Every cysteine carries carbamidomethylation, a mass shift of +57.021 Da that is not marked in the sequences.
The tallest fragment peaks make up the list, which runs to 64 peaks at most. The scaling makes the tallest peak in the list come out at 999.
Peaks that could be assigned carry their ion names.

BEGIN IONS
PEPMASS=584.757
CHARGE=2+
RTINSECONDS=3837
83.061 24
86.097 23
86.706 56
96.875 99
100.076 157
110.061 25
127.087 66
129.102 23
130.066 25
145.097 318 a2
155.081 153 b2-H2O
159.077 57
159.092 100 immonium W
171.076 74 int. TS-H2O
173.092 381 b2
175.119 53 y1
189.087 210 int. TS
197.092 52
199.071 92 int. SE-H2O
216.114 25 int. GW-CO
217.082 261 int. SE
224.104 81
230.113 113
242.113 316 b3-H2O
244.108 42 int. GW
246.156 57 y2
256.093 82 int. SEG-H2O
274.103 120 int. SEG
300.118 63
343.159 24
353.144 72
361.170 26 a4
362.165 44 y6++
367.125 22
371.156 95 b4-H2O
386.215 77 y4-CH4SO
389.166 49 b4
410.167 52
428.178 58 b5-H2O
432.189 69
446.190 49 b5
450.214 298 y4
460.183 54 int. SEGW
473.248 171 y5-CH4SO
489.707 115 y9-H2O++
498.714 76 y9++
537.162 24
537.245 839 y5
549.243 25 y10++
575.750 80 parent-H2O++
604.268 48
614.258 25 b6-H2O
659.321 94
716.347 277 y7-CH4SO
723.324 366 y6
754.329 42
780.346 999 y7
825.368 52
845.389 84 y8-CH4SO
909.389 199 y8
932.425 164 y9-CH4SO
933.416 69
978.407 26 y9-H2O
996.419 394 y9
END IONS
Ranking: {"ATSEGWSGM(ox)AR": "99%"}
Modified residues: oxidation on M9 | Chemical formula: C47H73N15O18S | Monoisotopic mass: 1167.4979 Da | Bonds covered: 9 of 10 | Residues whose order the peaks leave open: G8-M9

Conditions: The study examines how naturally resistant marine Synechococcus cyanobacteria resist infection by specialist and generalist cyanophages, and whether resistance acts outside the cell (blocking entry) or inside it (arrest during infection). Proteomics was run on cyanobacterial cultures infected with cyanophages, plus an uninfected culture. The proteins had been digested by trypsin. Instrument: Q Exactive, HCD.